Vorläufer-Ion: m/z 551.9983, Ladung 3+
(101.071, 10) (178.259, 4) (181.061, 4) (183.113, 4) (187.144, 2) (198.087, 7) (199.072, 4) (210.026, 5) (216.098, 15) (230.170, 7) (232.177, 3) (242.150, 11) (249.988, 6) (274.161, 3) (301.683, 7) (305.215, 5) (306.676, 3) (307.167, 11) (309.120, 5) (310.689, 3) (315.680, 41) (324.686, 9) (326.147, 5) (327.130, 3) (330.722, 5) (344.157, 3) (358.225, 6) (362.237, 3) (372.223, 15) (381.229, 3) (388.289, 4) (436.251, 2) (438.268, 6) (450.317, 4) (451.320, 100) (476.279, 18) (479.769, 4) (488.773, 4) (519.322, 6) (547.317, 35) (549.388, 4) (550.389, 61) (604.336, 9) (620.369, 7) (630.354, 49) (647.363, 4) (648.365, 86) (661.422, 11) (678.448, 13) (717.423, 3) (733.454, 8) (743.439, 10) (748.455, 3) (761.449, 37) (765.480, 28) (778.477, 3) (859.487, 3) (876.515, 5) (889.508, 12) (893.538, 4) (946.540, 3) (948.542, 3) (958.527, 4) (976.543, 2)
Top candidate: [+304.2071]-GNATLQSQVK[+304.2071]
Confidence: almost certain
Could also be: n/a
Modified residues: a TMTpro tag on the N-terminus and a TMTpro tag on K10 | Elemental formula: C59[13C]14H126N16[15N]4O22 | Calculated mass: 1652.9707 Da | Intensity explained: 74% | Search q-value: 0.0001 | From protein: Nebulette (Nebl, Q0II04) | Position in protein: 294-303 | Organism: Mus musculus | Order taken from the database: none
Peak identities:
451.320	y1
550.389	y2
678.448	y3
765.480	y4
893.538	y5
362.237	b1
476.279	b2
547.317	b3
648.365	b4
761.449	b5
889.508	b6
976.543	b7
661.422	y3-NH3
748.455	y4-NH3
876.515	y5-NH3
438.268	y5-H2O++
630.354	b4-H2O
743.439	b5-H2O
958.527	b7-H2O
519.322	a3
620.369	a4
733.454	a5
948.542	a7
198.087	internal QS-H2O
216.098	internal QS
242.150	internal LQ
326.147	internal QSQ-H2O
344.157	internal QSQ
101.071	immonium Q
305.215	tag ion

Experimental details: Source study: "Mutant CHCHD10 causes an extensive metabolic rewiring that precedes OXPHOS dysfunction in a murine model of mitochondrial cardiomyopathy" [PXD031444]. The sample is from Mus musculus. Experimental condition: material: heart. The protease used was trypsin. Acquired on Orbitrap Fusion Lumos with HCD.